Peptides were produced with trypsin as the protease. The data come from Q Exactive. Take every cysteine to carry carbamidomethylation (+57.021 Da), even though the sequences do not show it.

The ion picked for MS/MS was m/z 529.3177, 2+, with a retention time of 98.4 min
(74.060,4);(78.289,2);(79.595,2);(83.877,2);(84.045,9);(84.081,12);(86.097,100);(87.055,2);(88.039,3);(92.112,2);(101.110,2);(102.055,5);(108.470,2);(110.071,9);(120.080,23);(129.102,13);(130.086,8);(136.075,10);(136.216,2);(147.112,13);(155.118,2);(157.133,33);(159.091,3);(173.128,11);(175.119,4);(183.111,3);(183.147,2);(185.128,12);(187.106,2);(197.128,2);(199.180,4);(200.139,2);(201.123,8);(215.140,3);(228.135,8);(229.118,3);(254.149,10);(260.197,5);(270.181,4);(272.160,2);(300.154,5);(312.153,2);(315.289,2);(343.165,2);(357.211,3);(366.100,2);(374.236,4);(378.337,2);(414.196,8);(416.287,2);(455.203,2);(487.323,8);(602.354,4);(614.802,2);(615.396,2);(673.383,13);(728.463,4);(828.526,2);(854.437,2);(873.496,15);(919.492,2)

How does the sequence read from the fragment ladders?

From precursor m/z 529.3177 and charge 2+, the neutral mass comes to 1056.621 Da.

In the y series, reading runs from the C-terminus and begins at water plus a proton (19.018):
y1 147.112: +128.094 = K
y2 260.197: +113.085 = L/I
y3 374.236: +114.039 = N
y4 487.323: +113.087 = L/I
y5 602.354: +115.031 = D
y6 673.383: +71.029 = A
y8 873.496: +200.113 = maybe L/I + S, or T + V; order not shown
From the last y ion up to MH+: 184.13 = maybe A + L/I; order not shown

Beginning at a proton (1.007), read the b ions from the N-terminus:
b2 185.128: +184.121 = maybe A + L/I; order not shown
b3 272.160: +87.032 = S

b 272.160 plus y 673.383 differs from the neutral mass plus two protons by 113.09 = L/I

Result: (184.121 Da)SLADLNLK, incomplete where a mass is shown. Mass does not tell L from I, so L stands for either.

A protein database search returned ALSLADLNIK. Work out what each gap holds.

AL weighs 184.121, for the gap of 184.121.
The peptide's calculated mass is 1056.618 Da.

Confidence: confident, 99%
Fragment matches: 84.081 [imm K-NH3] | 86.097 [imm L/I] | 87.055 [imm N] | 88.039 [imm D] | 129.102 [y1-H2O] | 130.086 [y1-NH3] | 147.112 [y1] | 157.133 [a2] | 173.128 [internal-LS-CO] | 183.111 [internal-LS-H2O] | 185.128 [b2] | 200.139 [internal-LN-CO] | 201.123 [internal-LS] | 228.135 [internal-LN] | 229.118 [internal-DL] | 254.149 [b3-H2O] | 260.197 [y2] | 272.160 [b3] | 300.154 [internal-LAD] | 357.211 [y3-NH3] | 374.236 [y3] | 414.196 [internal-ADLN] | 487.323 [y4] | 602.354 [y5] | 673.383 [y6] | 873.496 [y8]